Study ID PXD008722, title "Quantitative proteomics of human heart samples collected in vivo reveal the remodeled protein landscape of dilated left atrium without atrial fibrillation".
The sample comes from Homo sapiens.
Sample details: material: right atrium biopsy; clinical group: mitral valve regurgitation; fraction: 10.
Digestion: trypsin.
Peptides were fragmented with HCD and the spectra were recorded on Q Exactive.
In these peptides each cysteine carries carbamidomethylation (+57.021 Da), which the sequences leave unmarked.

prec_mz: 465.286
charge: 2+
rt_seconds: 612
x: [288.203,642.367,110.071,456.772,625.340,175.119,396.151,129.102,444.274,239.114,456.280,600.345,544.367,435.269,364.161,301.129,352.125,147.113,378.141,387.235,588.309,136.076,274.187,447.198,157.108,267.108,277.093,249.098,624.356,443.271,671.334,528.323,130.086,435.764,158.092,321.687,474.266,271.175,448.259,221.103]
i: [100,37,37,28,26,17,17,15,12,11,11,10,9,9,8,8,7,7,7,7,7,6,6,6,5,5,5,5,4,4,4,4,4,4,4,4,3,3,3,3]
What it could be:
* RRITDLR (fairly confident, 95%)
Elemental formula: C38H72N16O11
Calculated mass: 928.5566 Da
Intensity explained: 52%
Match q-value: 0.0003
Protein match: Titin (TTN, Q8WZ42)
Precursor neutral mass: 928.557 Da
Labelled peaks: [(157.108, "y1-H2O"), (158.092, "y1-NH3"), (175.119, "y1"), (271.175, "y2-NH3"), (288.203, "y2"), (321.687, "b5++"), (387.235, "y6++"), (456.280, "prec-H2O++"), (456.772, "prec-NH3++"), (624.356, "b5-H2O"), (625.340, "b5-NH3"), (642.367, "b5")]